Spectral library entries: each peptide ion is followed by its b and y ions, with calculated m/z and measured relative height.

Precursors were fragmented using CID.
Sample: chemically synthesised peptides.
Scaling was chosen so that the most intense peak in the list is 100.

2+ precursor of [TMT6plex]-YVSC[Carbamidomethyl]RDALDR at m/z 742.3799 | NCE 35
393.234 3 b1
474.267 45 y4
492.302 3 b2
505.750 3 b6++
541.269 1 b7++
546.267 1 y9++
579.334 3 b3
589.294 7 y5
597.811 3 b8++
655.324 81 b9++
895.466 7 b5
992.458 2 y8
1010.493 53 b6
1081.530 1 b7
1194.614 2 b8
1309.641 100 b9

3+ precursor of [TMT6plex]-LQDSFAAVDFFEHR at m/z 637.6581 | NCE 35
294.648 3 y4++
312.178 22 y2
343.254 36 b1
368.182 18 y5++
425.696 14 y6++
441.220 17 y3
471.313 8 b2
475.230 25 y7++
510.749 27 y8++
546.267 23 y9++
586.340 27 b3
588.289 51 y4
619.801 51 y10++
663.317 11 y11++
673.372 29 b4
720.831 1 y12++
735.357 44 y5
784.860 9 y13++
820.440 54 b5
850.384 100 y6
868.928 13 b13++
891.477 50 b6
949.453 39 y7
962.514 59 b7
1020.490 22 y8
1061.583 9 b8
1091.527 10 y9
1176.610 14 b9
1323.678 2 b10
1325.627 1 y11
1599.789 1 b12

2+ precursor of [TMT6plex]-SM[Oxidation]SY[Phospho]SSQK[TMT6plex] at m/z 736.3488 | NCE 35
317.202 25 b1
376.276 68 y1
461.218 2 y5++
464.238 23 b2
504.334 21 y2
551.270 10 b3
578.251 11 y7++
591.366 21 y3
678.398 100 y4
794.299 2 b4
881.331 11 b5
921.428 18 y5
968.363 12 b6
1008.460 52 y6
1096.422 23 b7
1155.495 13 y7

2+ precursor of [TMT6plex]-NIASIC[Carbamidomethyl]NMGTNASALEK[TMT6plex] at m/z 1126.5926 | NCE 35
344.213 28 b1
376.276 45 y1
457.297 59 b2
505.318 26 y2
528.334 74 b3
560.314 3 y9++
615.366 66 b4
618.402 42 y3
625.834 1 y10++
682.856 8 y11++
689.440 30 y4
728.450 53 b5
762.871 1 y12++
776.472 60 y5
819.413 3 y13++
847.509 32 y6
862.929 3 y14++
888.481 36 b6
898.448 3 y15++
954.990 3 y16++
961.552 31 y7
1002.524 57 b7
1062.599 74 y8
1119.621 5 y9
1133.564 19 b8
1190.586 10 b9
1250.661 39 y10
1291.634 20 b10
1364.704 43 y11
1405.677 25 b11
1476.714 33 b12
1524.735 100 y12
1563.746 20 b13
1634.783 13 b14
1637.819 23 y13
1724.851 49 y14
1747.867 14 b15
1795.888 35 y15
1876.909 30 b16
1908.972 3 y16

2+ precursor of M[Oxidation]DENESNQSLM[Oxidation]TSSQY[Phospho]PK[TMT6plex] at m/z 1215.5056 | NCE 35
376.276 12 y1
473.328 100 y2
506.155 4 b4
635.198 14 b5
716.358 23 y3
722.230 5 b6
836.273 10 b7
844.417 2 y4
854.894 1 y12++
931.449 49 y5
962.932 2 y14++
964.331 19 b8
1018.481 41 y6
1019.953 21 y15++
1051.363 10 b9
1084.474 16 y16++
1119.528 50 y7
1164.447 19 b10
1266.564 41 y8
1311.483 13 b11
1379.648 18 y9
1412.530 11 b12
1466.680 46 y10
1499.562 6 b13
1586.594 4 b14
1594.739 2 y11
1708.781 6 y12
1714.653 12 b15
1795.813 9 y13
1924.856 3 y14
1957.683 22 b16

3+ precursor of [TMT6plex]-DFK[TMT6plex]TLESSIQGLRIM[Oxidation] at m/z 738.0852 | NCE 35
345.197 17 b1
475.789 33 b4++
532.331 50 b5++
596.853 83 b6++
605.344 33 y5
640.369 50 b7++
683.885 100 b8++
804.456 67 b10++
832.967 50 b11++
846.487 17 y7
889.509 17 b12++
934.529 67 y14++
967.559 17 b13++
1020.551 83 y9
1149.593 17 y10

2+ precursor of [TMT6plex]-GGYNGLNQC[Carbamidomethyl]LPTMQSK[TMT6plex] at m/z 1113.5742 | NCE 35
376.276 4 y1
463.308 12 y2
507.276 4 b3
591.366 11 y3
621.319 15 b4
678.341 13 b5
722.407 10 y4
791.425 12 b6
823.455 5 y5
860.440 3 y13++
905.468 22 b7
920.507 100 y6
1033.591 44 y7
1193.622 49 y8
1306.641 44 b10
1321.681 7 y9
1435.724 14 y10
1504.742 5 b12
1548.807 2 y11
1605.829 9 y12
1635.782 9 b13
1719.872 2 y13
1763.841 6 b14
1850.873 3 b15
1939.957 2 y15

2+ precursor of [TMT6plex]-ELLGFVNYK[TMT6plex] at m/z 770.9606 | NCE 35
359.213 42 b1
376.276 18 y1
376.729 2 y4++
472.297 54 b2
539.339 23 y2
585.381 51 b3
642.402 35 b4
653.382 47 y3
752.450 38 y4
789.471 36 b5
888.539 30 b6
899.519 22 y5
956.540 100 y6
1002.582 21 b7
1069.624 48 y7
1165.646 13 b8
1182.708 32 y8

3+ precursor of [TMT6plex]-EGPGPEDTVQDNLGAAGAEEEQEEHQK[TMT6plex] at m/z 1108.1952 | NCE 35
321.200 4 y3++
359.213 17 b1
376.276 30 y1
385.722 2 y4++
416.234 16 b2
450.243 2 y5++
504.334 36 y2
513.287 4 b3
514.272 5 y6++
570.308 38 b4
578.793 13 y7++
641.393 47 y3
643.315 16 y8++
667.361 1 b5
707.836 13 y9++
743.355 15 y10++
770.436 35 y4
771.865 51 y11++
796.404 32 b6
807.384 43 y12++
842.902 28 y13++
871.413 65 y14++
899.478 35 y5
911.431 84 b7
927.955 22 y15++
984.977 100 y16++
1012.478 39 b8
1027.537 21 y6
1042.490 18 y17++
1111.547 35 b9
1156.580 31 y7
1206.578 55 y20++
1239.605 45 b10
1264.091 17 y21++
1285.622 30 y8
1328.612 1 y22++
1354.632 86 b11
1377.139 13 y23++
1405.649 9 y24++
1410.126 35 b25++
1414.665 32 y9
1454.176 22 y25++
1468.675 33 b12
1474.155 61 b26++
1482.686 36 y26++
1485.702 20 y10
1542.723 69 y11
1581.759 43 b13
1613.760 38 y12
1638.781 13 b14
1684.798 9 y13
1709.818 31 b15
1741.819 34 y14
1780.855 27 b16
1837.877 7 b17
1854.903 3 y15
1908.914 6 b18
1968.946 3 y16